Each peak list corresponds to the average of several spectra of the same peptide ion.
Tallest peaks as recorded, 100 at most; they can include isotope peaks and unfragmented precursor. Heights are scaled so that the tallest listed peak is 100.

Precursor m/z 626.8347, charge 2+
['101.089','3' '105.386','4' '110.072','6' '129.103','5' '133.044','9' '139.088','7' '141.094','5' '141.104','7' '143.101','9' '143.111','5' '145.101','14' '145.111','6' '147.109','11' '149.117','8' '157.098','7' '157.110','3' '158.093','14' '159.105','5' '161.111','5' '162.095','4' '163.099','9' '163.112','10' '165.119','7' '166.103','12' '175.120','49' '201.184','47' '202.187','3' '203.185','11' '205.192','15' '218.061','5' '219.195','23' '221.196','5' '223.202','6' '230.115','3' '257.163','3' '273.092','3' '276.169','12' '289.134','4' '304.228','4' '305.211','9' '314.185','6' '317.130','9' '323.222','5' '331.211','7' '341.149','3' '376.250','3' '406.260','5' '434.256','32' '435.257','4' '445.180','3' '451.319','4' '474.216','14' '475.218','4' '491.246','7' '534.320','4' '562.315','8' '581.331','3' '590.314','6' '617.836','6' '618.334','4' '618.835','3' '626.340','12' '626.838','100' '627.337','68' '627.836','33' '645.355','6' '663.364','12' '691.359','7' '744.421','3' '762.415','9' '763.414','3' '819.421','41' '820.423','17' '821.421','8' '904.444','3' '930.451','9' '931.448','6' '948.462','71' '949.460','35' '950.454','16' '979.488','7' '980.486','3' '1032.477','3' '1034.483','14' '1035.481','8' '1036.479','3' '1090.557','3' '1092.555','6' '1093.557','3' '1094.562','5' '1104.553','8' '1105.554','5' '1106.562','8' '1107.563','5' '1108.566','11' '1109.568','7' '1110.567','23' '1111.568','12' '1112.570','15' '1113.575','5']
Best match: [+304.2054]-EGATVC[+57.0215]GVR
Conf.: near certain
Mods: an iTRAQ 8-plex tag on the N-terminus and carbamidomethylation on C6
Chemical formula: C44[13C]7H89N16[15N]O17S
Explained intensity: 46%
Source protein: Anaerobic glycerol-3-phosphate dehydrogenase subunit A (glpA, P0A9C0)
Taxon: Escherichia coli
Annotation: 175.120 y1, 331.211 y3, 491.246 y4, 590.314 y5, 691.359 y6, 819.421 y8, 434.256 b1, 562.315 b3, 663.364 b4, 979.488 b7, 157.110 y1-H2O, 158.093 y1-NH3, 257.163 y2-NH3, 314.185 y3-NH3, 474.216 y4-NH3, 645.355 b4-H2O, 744.421 b5-H2O, 904.444 b6-H2O, 406.260 a1, 534.320 a3, 617.836 parent-H2O²⁺, 626.838 parent²⁺, 230.115 GAT internal, 317.130 VC[+57.0215]G internal, 133.044 Imm-C(cam), 305.211 cleaved tag, 435.257 b1+i, 475.218 y4-NH3+i, 618.334 parent-H2O²⁺+i, 618.835 parent-H2O²⁺+2i, 627.337 parent²⁺+i, 627.836 parent²⁺+2i, 820.423 y8+i, 821.421 y8+2i, 980.486 b7+i

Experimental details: Sample origin: Escherichia coli. Precursors were fragmented using HCD.